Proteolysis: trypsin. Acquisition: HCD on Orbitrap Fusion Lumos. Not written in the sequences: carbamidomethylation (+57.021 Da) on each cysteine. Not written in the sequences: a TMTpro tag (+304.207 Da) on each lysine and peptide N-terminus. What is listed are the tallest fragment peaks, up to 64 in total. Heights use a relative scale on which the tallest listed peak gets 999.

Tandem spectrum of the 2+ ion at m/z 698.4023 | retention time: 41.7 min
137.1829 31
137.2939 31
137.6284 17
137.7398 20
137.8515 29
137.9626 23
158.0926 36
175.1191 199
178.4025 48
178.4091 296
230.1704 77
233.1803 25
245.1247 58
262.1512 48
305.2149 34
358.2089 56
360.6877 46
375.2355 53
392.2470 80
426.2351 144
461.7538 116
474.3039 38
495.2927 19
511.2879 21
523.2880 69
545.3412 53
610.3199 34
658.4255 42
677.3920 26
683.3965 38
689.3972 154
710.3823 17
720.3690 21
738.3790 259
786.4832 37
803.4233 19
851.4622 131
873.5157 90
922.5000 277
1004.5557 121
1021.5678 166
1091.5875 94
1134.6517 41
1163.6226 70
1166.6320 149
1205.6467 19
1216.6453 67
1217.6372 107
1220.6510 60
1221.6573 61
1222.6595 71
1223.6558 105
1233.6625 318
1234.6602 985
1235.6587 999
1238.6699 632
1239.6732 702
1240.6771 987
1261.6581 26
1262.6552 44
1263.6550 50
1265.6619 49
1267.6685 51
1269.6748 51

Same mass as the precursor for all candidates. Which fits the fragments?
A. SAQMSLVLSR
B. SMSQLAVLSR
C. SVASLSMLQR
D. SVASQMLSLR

It is B, SMSQLAVLSR. b and y ion matches: 9 for A, 17 for B, 3 for C and 5 for D.

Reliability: 99%
Explained peaks:
- 922.50: b6+
- 738.38: b4+
- 175.12: y1+
- 1021.57: b7+
- 689.40: prec-H2O++
- 851.46: b5+
- 1004.56: y9+
- 873.52: y8+
- 392.25: b1+
- 523.29: b2+
- 245.12: y2-NH3+
- 358.21: y3-NH3+
- 375.24: y3+
- 545.34: y5+
- 262.15: y2+
- 658.43: y6+
- 1134.65: b8+
- 474.30: y4+
- 786.48: y7+
- 158.09: y1-NH3+
- 305.21: cleaved tag
- 610.32: b3+
- 720.37: b4-H2O+
- 495.29: a2+
- 710.38: a4+